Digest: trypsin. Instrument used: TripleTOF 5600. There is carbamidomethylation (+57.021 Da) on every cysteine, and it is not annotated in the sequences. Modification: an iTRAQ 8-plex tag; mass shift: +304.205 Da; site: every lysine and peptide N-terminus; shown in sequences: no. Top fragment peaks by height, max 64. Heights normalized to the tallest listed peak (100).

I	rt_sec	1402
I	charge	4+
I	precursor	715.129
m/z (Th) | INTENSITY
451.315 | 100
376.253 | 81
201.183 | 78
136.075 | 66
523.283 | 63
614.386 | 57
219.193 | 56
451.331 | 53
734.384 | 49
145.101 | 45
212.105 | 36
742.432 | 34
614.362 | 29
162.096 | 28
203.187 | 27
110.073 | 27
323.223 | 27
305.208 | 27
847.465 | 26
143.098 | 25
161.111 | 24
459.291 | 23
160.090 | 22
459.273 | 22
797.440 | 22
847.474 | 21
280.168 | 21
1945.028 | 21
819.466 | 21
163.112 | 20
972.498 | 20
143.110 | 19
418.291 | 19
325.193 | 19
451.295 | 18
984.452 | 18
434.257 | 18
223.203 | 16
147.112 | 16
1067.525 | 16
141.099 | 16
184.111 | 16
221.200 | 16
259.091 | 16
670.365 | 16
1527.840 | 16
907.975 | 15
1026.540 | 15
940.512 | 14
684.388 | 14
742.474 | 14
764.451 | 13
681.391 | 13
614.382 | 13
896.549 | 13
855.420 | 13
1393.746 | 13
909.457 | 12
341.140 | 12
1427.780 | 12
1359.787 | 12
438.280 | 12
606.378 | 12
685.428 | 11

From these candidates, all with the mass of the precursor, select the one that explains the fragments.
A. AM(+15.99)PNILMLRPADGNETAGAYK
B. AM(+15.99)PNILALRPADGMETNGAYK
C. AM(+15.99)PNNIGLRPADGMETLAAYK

Option A: AM(+15.99)PNILMLRPADGNETAGAYK. Matched b and y ions per candidate: 10 for A, 8 for B and 6 for C.

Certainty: 0.99
Annotated peaks:
* 451.315 = y1
* 614.382 = y2
* 685.428 = y3
* 742.432 = y4
* 376.253 = b1
* 523.283 = b2
* 734.384 = b4
* 847.465 = b5
* 907.975 = b14^2
* 972.498 = b15^2
* 1026.540 = y7-NH3
* 896.549 = b6-CH4SO
* 819.466 = a5
* 438.280 = internal LRPA
* 136.075 = Imm-Y